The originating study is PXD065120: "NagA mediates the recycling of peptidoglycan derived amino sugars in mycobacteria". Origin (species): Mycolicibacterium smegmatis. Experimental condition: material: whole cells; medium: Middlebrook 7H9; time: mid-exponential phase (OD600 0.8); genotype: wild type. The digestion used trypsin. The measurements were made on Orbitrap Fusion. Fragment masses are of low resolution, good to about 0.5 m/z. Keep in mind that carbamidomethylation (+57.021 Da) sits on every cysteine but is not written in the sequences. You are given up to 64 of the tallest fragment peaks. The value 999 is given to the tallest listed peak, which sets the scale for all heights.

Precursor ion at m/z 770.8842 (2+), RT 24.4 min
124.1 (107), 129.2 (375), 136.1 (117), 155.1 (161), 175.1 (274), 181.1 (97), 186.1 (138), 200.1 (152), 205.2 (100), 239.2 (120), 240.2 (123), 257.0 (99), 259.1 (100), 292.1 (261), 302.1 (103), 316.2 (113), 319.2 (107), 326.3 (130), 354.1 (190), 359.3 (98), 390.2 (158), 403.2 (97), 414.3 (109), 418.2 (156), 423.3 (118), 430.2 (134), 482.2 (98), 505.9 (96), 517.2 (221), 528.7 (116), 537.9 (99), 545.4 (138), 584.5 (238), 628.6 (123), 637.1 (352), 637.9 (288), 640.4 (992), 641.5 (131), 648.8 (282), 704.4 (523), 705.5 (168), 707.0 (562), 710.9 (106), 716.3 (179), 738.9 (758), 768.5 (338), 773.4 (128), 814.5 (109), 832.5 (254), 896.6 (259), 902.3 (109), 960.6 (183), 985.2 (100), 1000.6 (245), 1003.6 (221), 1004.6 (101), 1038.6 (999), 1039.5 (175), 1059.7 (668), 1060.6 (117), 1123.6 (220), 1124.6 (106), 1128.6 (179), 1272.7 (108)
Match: GM[+15.9949]GGVYQKPLATM[+15.9949]R
Probability: 0.99
Could also be: none
Chemical formula: C65H109N19O20S2
Theoretical neutral mass: 1539.7538 Da
Cleavages seen: 9 of 13
Protein: Luciferase-like domain-containing protein (MSMEI_0725, I7F6J0)
Organism: Mycolicibacterium smegmatis
Measured neutral mass: 1539.754 Da
Fragment matches: {"136.1": "Y immonium", "175.1": "y1", "205.2": "b2", "319.2": "b4", "390.2": "a5", "418.2": "b5", "423.3": "y3", "640.4": "y11++", "704.4": "y6", "705.5": "y6 13C", "814.5": "y7-H2O", "832.5": "y7", "960.6": "y8", "1123.6": "y9", "1124.6": "y9 13C"}